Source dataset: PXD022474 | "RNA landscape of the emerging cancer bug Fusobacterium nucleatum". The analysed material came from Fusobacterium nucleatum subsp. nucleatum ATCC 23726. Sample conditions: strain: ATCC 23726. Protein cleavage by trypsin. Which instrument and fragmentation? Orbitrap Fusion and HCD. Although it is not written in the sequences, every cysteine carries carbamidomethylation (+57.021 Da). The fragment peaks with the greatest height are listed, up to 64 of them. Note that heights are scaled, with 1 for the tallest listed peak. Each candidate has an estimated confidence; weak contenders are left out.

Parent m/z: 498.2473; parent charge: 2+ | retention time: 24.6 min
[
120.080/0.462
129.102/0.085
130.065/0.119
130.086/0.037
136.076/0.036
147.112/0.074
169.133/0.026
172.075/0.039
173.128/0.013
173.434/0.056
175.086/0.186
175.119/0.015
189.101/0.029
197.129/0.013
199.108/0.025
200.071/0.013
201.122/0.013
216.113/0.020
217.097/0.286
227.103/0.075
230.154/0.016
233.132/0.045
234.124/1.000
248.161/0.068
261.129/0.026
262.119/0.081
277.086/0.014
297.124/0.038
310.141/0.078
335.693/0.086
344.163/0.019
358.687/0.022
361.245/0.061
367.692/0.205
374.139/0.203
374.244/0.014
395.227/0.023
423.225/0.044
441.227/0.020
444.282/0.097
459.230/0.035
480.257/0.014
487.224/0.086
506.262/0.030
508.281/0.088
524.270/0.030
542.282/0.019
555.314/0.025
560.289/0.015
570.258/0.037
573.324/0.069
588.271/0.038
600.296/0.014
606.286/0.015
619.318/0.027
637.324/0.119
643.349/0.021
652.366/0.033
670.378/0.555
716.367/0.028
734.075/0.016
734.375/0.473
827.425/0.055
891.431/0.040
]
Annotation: 234.124: a2, 670.378: y6-CH4SO, 734.375: y6, 120.080: F immonium, 367.692: y6 2+, 374.139: internal PEM[+15.9949], 637.324: y5, 444.282: y4-CH4SO, 508.281: y4, 487.224: internal PEM[+15.9949]L, 335.693: y6-CH4SO 2+, 129.102: y1-H2O, 262.119: b2, 227.103: internal PE, 147.112: y1, 573.324: y5-CH4SO, 248.161: y2, 361.245: y3, 233.132: internal M[+15.9949]L-CO, 588.271: internal PEM[+15.9949]LT, 130.086: y1-NH3, 716.367: y6-H2O, 619.318: y5-H2O, 261.129: internal M[+15.9949]L, 199.108: internal PE-CO, 358.687: y6-H2O 2+, 441.227: y7 2+, 277.086: internal EM[+15.9949]
ID: NFPEM[+15.9949]LTK
Estimated probability: 0.50
Other candidates: NFPEM[+15.9949]ITK - 0.50